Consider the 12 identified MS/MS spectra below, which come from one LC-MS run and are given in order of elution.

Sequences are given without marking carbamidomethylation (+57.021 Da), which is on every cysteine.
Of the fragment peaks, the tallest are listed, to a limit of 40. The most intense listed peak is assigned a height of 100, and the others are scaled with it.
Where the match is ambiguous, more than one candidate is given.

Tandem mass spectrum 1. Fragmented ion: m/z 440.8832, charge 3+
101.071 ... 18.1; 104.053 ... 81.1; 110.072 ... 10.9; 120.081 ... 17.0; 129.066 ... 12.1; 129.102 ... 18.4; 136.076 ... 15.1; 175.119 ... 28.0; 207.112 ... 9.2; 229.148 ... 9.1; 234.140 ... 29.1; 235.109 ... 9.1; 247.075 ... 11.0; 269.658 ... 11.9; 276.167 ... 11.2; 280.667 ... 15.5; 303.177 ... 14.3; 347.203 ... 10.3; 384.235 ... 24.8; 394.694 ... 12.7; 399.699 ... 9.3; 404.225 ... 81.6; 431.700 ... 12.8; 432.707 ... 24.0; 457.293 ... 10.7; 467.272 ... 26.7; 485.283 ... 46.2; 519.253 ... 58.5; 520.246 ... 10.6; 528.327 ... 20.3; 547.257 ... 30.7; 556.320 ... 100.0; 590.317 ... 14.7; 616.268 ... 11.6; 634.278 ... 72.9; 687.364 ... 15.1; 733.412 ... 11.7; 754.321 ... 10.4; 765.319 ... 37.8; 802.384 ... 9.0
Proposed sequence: RVQTAMDDGATR, probability 99%
PTMs: none | Theoretical neutral mass: 1319.6252 Da | Intensity explained: 75%
Annotated peaks: 101.071: immonium Q | 104.053: immonium M | 120.081: b2-NH3²⁺ | 129.066: int GA | 175.119: y1 | 234.140: b4-H2O²⁺ | 247.075: int MD | 269.658: b5-H2O²⁺ | 276.167: y2 | 347.203: y3 | 384.235: b3 | 404.225: y4 | 467.272: b4-H2O | 485.283: b4 | 519.253: y5 | 528.327: a5 | 556.320: b5 | 616.268: y6-H2O | 634.278: y6 | 687.364: b6 | 765.319: y7 | 802.384: b7

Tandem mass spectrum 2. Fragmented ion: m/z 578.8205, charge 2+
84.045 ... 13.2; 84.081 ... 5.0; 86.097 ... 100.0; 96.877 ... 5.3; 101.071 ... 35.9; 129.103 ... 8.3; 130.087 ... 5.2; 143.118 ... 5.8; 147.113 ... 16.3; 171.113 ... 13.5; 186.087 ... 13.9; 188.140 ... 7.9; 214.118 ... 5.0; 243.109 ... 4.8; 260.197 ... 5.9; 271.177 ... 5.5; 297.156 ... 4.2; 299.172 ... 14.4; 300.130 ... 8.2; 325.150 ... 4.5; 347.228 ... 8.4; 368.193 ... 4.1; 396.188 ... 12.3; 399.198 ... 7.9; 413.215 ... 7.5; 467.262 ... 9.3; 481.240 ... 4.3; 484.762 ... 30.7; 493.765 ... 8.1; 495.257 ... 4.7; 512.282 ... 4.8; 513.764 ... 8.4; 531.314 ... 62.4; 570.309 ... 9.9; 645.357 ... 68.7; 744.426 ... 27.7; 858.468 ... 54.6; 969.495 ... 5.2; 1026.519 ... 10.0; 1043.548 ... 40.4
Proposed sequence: IGQNVNPSSIK, probability 99%
PTMs: none | Theoretical neutral mass: 1155.6248 Da | Intensity explained: 94%
Annotated peaks: 84.045: immonium Q-NH3 | 84.081: immonium K-NH3 | 86.097: immonium L/I | 101.071: immonium Q | 129.103: y1-H2O | 130.087: y1-NH3 | 143.118: a2 | 147.113: y1 | 171.113: b2 | 186.087: int GQ | 214.118: int NV | 243.109: int QN | 260.197: y2 | 271.177: a3 | 299.172: b3 | 300.130: int GQN | 347.228: y3 | 396.188: b4-NH3 | 399.198: int GQNV | 413.215: b4 | 484.762: y9-H2O²⁺ | 493.765: y9²⁺ | 495.257: b5-NH3 | 512.282: b5 | 513.764: y10-NH3²⁺ | 531.314: y5 | 570.309: prec-NH3²⁺ | 645.357: y6 | 744.426: y7 | 858.468: y8 | 969.495: y9-NH3 | 1026.519: y10-NH3 | 1043.548: y10

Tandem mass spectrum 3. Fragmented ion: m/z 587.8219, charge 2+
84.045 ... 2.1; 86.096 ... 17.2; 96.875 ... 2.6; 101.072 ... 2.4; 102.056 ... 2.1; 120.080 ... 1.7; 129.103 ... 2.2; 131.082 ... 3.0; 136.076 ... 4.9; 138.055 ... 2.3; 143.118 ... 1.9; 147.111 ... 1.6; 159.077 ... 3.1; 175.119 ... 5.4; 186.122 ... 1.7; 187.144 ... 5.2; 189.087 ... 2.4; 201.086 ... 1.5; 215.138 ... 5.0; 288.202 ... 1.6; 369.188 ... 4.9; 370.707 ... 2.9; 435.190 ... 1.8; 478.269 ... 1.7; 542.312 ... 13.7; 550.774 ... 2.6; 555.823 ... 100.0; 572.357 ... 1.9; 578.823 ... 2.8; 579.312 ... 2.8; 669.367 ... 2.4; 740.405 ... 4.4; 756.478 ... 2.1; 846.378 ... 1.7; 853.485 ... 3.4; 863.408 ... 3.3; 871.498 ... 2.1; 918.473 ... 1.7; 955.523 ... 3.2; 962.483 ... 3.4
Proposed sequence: M(+15.99)RDAIGGLIGR, probability 90%
PTMs: oxidation on M1 | Theoretical neutral mass: 1173.6288 Da | Intensity explained: 59%
Annotated peaks: 86.096: immonium L/I | 175.119: y1 | 555.823: prec-CH4SO²⁺ | 572.357: y6 | 578.823: prec-H2O²⁺ | 579.312: prec-NH3²⁺ | 756.478: y8 | 853.485: y9-H2O | 871.498: y9

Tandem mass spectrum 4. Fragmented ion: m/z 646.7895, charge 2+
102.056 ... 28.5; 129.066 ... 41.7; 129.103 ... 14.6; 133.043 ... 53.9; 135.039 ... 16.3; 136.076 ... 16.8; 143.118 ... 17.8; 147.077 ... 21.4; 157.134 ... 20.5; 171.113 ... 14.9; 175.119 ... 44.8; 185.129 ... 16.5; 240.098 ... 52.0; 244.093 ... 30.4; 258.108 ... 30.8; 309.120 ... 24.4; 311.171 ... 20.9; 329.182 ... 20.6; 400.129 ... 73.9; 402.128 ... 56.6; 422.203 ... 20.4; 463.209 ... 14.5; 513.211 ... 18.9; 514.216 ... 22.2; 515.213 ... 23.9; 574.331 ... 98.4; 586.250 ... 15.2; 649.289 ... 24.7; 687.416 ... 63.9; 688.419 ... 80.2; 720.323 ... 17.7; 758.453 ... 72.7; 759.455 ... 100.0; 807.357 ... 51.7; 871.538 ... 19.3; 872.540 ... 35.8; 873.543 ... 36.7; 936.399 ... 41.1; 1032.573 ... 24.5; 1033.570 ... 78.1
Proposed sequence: ADGLESAWCQR, probability 99%
PTMs: only the fixed ones | Theoretical neutral mass: 1291.5615 Da | Intensity explained: 21%
Annotated peaks: 102.056: immonium E | 133.043: immonium C(cam) | 175.119: y1 | 244.093: b3 | 463.209: y3 | 649.289: y4 | 720.323: y5 | 807.357: y6 | 936.399: y7

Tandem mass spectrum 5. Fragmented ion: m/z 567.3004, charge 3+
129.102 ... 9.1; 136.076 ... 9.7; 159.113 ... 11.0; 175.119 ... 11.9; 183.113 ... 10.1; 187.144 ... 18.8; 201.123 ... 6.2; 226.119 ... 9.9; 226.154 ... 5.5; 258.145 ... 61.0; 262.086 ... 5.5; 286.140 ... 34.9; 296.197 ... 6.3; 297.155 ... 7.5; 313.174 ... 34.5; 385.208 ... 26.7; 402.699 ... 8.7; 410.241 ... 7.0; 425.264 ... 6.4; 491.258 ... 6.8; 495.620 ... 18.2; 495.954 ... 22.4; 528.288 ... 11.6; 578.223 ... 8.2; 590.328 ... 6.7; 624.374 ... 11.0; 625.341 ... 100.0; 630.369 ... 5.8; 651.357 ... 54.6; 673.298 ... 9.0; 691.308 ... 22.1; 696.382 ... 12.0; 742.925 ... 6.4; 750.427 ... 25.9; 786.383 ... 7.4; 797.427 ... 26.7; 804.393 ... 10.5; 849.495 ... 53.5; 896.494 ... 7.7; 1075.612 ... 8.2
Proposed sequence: TCSTQLLVTAPGAPQR, probability 99%
PTMs: only the fixed ones | Theoretical neutral mass: 1698.8723 Da | Intensity explained: 39%
Annotated peaks: 175.119: y1 | 226.119: int APG | 262.086: b2 | 297.155: int APQ | 313.174: y6²⁺ | 528.288: y5 | 578.223: b5 | 625.341: y6 | 673.298: b6-H2O | 691.308: b6 | 696.382: y7 | 786.383: b7-H2O | 797.427: y8 | 804.393: b7 | 896.494: y9

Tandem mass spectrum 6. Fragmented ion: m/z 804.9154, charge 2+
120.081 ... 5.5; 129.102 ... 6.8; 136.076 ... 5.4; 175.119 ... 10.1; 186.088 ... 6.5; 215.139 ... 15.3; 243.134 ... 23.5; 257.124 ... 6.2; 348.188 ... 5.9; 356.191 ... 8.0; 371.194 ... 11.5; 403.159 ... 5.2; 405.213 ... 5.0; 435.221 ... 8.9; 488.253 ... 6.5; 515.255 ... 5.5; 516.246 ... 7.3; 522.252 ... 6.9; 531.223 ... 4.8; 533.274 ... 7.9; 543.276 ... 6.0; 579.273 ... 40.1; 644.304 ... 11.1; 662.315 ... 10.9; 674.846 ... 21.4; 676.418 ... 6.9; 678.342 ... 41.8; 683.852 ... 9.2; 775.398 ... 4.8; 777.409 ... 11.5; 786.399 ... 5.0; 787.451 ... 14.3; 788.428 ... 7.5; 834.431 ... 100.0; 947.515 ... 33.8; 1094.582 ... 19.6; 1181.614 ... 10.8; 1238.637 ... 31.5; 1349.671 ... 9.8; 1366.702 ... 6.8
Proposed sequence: IEQGSFIGVVGSSGSGK, probability 99%
PTMs: none | Theoretical neutral mass: 1607.8155 Da | Intensity explained: 81%
Annotated peaks: 120.081: immonium F | 129.102: y1-H2O | 186.088: int QG | 215.139: a2 | 243.134: b2 | 348.188: y4 | 371.194: b3 | 405.213: int GSFI | 435.221: y5 | 522.252: y6 | 579.273: y7 | 644.304: b6-H2O | 662.315: b6 | 674.846: y15-H2O²⁺ | 678.342: y8 | 683.852: y15²⁺ | 775.398: b7 | 777.409: y9 | 834.431: y10 | 947.515: y11 | 1094.582: y12 | 1181.614: y13 | 1238.637: y14 | 1349.671: y15-NH3 | 1366.702: y15

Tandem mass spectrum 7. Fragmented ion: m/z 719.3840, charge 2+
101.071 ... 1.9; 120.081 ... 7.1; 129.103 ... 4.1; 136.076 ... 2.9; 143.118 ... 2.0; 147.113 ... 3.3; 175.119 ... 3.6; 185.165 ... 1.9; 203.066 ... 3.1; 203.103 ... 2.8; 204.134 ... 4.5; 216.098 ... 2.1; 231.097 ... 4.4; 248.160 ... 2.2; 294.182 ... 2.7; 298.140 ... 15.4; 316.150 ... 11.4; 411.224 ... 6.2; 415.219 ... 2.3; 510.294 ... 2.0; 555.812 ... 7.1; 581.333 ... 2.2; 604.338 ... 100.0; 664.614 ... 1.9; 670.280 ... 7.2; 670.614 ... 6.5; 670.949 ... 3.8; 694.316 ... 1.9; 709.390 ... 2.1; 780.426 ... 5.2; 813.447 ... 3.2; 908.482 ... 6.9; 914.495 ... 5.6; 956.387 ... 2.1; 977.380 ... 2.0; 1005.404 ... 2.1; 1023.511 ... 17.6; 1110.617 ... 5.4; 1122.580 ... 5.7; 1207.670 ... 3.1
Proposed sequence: TEPPVTGPELLER, probability 90%
PTMs: none | Theoretical neutral mass: 1436.7511 Da | Intensity explained: 50%
Annotated peaks: 175.119: y1 | 203.103: a2 | 231.097: b2 | 294.182: int PPV | 555.812: y10²⁺ | 604.338: y11²⁺ | 813.447: y7 | 914.495: y8 | 1110.617: y10 | 1207.670: y11

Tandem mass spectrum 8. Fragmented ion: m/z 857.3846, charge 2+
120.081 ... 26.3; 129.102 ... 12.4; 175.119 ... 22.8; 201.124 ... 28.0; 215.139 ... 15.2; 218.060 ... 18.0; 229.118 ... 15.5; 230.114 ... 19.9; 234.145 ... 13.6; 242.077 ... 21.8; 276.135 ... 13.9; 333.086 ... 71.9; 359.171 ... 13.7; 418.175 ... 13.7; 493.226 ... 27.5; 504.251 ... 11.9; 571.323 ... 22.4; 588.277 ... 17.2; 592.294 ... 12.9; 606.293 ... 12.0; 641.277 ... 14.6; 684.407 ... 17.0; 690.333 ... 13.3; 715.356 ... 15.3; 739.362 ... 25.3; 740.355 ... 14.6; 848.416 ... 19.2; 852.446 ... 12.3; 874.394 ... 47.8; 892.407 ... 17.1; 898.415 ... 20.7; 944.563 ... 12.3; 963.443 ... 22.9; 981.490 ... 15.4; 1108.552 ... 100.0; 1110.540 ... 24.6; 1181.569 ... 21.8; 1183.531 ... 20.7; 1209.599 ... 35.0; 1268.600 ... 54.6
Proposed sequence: GCDISAEEIFVSDGSK, probability 99%
PTMs: only the fixed ones | Theoretical neutral mass: 1712.7563 Da | Intensity explained: 36%
Annotated peaks: 120.081: immonium F | 129.102: y1-H2O | 218.060: b2 | 234.145: y2 | 333.086: b3 | 493.226: y5 | 592.294: y6 | 739.362: y7 | 852.446: y8 | 981.490: y9 | 1110.540: y10 | 1181.569: y11 | 1268.600: y12

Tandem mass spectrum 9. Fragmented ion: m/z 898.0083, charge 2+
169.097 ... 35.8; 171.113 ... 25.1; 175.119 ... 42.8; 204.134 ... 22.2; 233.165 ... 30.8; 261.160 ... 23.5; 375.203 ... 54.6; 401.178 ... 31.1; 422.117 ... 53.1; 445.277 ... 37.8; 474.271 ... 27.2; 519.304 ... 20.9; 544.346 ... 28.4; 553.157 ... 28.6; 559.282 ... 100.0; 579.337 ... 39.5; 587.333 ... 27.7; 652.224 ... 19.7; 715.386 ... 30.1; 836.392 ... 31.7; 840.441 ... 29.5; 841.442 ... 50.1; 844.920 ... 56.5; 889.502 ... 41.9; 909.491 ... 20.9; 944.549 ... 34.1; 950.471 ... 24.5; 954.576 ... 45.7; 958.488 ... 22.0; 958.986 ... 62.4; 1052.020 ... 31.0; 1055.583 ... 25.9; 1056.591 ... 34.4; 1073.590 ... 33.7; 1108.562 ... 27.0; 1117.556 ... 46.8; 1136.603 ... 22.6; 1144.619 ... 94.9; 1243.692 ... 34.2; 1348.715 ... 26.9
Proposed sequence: REDLVIDTLPVQQLR, probability 90%
PTMs: none | Theoretical neutral mass: 1793.9999 Da | Intensity explained: 16%
Annotated peaks: 175.119: y1 | 401.178: b3 | 841.442: b7 | 889.502: prec-NH3²⁺ | 954.576: y8 | 1055.583: b9
Probable co-eluting peptide: CTCMVAEESAIVLQGK/2 at m/z 898.42, with 204.134: y2 | 422.117: b3 | 445.277: y4 | 544.346: y5 | 553.157: b4 | 652.224: b5 | 1073.590: y10 | 1144.619: y11 | 1243.692: y12

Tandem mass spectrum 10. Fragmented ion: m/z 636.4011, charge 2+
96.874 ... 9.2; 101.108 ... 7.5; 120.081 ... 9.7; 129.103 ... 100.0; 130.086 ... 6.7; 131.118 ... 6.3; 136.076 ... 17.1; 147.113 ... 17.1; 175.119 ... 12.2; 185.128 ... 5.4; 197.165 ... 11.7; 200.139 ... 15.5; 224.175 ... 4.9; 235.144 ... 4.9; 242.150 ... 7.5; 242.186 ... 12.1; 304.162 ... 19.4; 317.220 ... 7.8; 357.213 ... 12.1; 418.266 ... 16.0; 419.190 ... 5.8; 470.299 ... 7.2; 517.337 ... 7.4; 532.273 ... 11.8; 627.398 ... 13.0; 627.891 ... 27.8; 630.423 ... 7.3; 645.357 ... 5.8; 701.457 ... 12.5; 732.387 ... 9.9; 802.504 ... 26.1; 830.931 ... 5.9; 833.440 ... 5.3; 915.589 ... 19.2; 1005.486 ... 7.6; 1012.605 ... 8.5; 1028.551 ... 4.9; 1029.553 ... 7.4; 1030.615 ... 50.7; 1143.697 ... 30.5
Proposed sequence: KLDLTALVTGLK, probability 99%
PTMs: none | Theoretical neutral mass: 1270.7860 Da | Intensity explained: 69%
Annotated peaks: 101.108: a1 | 129.103: y1-H2O | 130.086: y1-NH3 | 147.113: y1 | 185.128: int AL | 224.175: b2-H2O | 242.186: b2 | 317.220: y3 | 357.213: b3 | 418.266: y4 | 470.299: b4 | 517.337: y5 | 627.398: prec-H2O²⁺ | 627.891: prec-NH3²⁺ | 630.423: y6 | 701.457: y7 | 802.504: y8 | 915.589: y9 | 1012.605: b10 | 1030.615: y10 | 1143.697: y11

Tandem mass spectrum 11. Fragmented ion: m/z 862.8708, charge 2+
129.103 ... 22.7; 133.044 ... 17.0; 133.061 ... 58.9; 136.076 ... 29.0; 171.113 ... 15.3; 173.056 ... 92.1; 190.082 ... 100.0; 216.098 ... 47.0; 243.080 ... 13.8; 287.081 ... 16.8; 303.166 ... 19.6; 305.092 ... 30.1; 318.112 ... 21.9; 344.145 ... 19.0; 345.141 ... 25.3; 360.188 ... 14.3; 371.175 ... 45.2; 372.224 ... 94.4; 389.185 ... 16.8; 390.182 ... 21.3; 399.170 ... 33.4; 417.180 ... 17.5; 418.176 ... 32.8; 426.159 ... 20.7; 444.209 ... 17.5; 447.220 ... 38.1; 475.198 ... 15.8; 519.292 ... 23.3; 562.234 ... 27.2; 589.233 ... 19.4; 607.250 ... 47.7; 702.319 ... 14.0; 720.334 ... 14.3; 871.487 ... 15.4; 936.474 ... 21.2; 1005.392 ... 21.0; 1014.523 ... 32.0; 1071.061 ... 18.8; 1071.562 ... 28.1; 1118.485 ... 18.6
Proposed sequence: EMGVYFDYICSGLGN, probability 99%
PTMs: only the fixed ones | Theoretical neutral mass: 1723.7222 Da | Intensity explained: 59%
Annotated peaks: 133.044: immonium C(cam) | 133.061: y1 | 136.076: immonium Y | 171.113: int GL | 173.056: y2-NH3 | 190.082: y2 | 243.080: b2-H2O | 287.081: int CSG-H2O | 303.166: y3 | 305.092: int CSG | 318.112: b3 | 360.188: y4 | 389.185: a4 | 399.170: b4-H2O | 417.180: b4 | 418.176: int ICSG | 447.220: y5 | 562.234: b5-H2O | 589.233: int YFDY | 607.250: y6 | 702.319: y7-H2O | 720.334: y7 | 1118.485: b9

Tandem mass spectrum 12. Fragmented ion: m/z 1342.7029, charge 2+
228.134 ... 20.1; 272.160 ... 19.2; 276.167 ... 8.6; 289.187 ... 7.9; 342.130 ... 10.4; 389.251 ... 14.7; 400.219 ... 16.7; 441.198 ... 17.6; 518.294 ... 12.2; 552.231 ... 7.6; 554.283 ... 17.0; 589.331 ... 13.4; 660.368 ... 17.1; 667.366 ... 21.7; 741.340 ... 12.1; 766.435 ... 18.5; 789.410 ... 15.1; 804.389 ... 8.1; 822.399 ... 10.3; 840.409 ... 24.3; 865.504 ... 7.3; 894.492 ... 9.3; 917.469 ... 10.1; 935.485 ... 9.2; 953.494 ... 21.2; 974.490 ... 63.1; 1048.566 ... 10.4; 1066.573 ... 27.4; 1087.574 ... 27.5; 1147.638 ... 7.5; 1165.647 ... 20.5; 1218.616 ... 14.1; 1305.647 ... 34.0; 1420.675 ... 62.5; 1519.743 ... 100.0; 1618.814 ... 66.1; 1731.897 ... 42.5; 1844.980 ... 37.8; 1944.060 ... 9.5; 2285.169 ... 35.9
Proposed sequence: TAVQPDEVLLVVDSMIGQEAAELTR, probability 99%
PTMs: none | Theoretical neutral mass: 2683.3738 Da | Intensity explained: 94%
Annotated peaks: 228.134: int VQ | 272.160: b3 | 276.167: y2 | 342.130: int PDE | 389.251: y3 | 400.219: b4 | 441.198: int PDEV | 518.294: y4 | 554.283: int PDEVL | 589.331: y5 | 660.368: y6 | 667.366: int PDEVLL | 741.340: b7 | 789.410: y7 | 822.399: b8-H2O | 840.409: b8 | 917.469: y8 | 935.485: b9-H2O | 953.494: b9 | 974.490: y9 | 1048.566: b10-H2O | 1066.573: b10 | 1087.574: y10 | 1147.638: b11-H2O | 1165.647: b11 | 1218.616: y11 | 1305.647: y12 | 1420.675: y13 | 1519.743: y14 | 1618.814: y15 | 1731.897: y16 | 1844.980: y17 | 1944.060: y18 | 2285.169: y21

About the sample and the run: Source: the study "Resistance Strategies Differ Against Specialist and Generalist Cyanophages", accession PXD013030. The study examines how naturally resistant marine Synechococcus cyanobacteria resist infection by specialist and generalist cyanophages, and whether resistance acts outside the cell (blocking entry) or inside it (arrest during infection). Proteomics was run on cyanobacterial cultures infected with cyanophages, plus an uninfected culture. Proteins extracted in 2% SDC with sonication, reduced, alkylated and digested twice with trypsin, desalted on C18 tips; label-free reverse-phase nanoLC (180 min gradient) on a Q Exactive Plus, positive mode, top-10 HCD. Experimental condition: organism: Synechococcus; treatment: cyanophage infection. Protein digestion was performed with trypsin. Fragmentation was done with HCD.